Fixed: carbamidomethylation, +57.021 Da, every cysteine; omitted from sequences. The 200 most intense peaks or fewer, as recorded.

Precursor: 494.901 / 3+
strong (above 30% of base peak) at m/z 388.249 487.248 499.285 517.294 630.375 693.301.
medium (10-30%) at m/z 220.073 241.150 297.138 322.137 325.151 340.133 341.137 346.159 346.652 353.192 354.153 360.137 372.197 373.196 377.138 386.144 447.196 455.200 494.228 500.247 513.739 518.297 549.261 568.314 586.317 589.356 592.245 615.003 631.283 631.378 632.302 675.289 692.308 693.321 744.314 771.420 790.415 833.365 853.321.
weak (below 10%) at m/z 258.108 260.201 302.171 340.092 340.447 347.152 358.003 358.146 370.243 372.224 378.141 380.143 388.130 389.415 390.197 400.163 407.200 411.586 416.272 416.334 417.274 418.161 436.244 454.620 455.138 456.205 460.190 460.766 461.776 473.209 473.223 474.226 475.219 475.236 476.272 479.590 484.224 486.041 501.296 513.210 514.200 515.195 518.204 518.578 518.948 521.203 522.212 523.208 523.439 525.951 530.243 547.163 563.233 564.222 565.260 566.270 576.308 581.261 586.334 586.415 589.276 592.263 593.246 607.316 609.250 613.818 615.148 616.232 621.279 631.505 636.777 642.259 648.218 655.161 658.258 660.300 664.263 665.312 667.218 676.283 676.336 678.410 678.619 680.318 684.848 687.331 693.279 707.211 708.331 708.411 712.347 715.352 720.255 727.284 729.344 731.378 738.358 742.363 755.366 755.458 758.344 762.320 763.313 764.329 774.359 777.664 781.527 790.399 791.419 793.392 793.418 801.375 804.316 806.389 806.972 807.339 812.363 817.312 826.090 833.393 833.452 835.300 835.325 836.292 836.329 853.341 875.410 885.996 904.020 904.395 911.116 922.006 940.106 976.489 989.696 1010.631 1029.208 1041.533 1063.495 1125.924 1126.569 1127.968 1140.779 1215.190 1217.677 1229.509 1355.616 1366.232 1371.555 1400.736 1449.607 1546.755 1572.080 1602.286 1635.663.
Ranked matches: {"GYHYATCLEGALK": "99%"}
PTMs: only the fixed ones; Theoretical neutral mass: 1481.6973 Da; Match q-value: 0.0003; Protein match: Glutamine--fructose-6-phosphate aminotransferase [isomerizing] 1 (GFPT1, Q06210); Protein positions: 564-576; Organism: Homo sapiens; Neutral mass: 1481.681 Da
Explained peaks:
258.108 internal EGA
260.201 y2+
340.133 b3-H2O+
358.146 b3+
370.243 y4-H2O+
388.249 y4+
418.161 b7-H2O++
473.209 internal HYAT
499.285 y5-H2O+
517.294 y5+
518.297 y5+ isotope
521.203 b4+
592.245 b5+
593.246 b5+ isotope
630.375 y6+
631.378 y6+ isotope
675.289 b6-H2O+
693.301 b6+
790.415 y7+
791.419 y7+ isotope
835.300 b7-H2O+
853.321 b7+

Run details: The sample was obtained from Homo sapiens. Conditions of this sample: material: esophagogastric junction tissue. Digested with trypsin. Run on autoflex.